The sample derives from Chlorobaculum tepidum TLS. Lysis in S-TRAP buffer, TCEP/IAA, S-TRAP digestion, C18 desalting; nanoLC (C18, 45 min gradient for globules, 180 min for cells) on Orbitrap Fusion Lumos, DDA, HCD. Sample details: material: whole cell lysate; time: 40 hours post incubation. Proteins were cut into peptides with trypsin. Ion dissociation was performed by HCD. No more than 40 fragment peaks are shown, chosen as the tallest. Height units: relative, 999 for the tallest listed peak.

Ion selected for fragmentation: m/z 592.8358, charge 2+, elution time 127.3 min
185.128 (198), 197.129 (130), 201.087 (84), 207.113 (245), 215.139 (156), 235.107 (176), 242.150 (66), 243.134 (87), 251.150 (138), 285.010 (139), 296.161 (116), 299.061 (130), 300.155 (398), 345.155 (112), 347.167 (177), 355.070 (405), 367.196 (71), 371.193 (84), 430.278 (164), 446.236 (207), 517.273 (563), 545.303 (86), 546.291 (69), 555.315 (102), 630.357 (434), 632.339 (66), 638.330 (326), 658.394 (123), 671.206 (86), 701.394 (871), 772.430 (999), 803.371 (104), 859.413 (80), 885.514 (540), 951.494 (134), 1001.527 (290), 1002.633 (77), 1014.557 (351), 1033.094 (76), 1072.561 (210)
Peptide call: GIELAALAVGDR (99%)
Modified residues: none | Formula: C51H89N15O17 | Calculated mass: 1183.6561 Da | Share of listed intensity explained: 55% | Taxon: Chlorobaculum tepidum | Observed mass: 1183.657 Da | Residues the ladder does not order: G1-I2, G10-R12
Assignments:
y3	347.167
y4	446.236
y5	517.273
y6	630.357
y7	701.394
y8	772.430
y9	885.514
y10	1014.557
b3	300.155
b6	555.315
internal IE-CO	215.139
internal IE	243.134
Probably co-isolated: IADDLLDAAIR, charge 2, m/z 593.33; its peaks: b2 185.128, y4 430.278, y5 545.303, y9 1001.527, y10 1072.561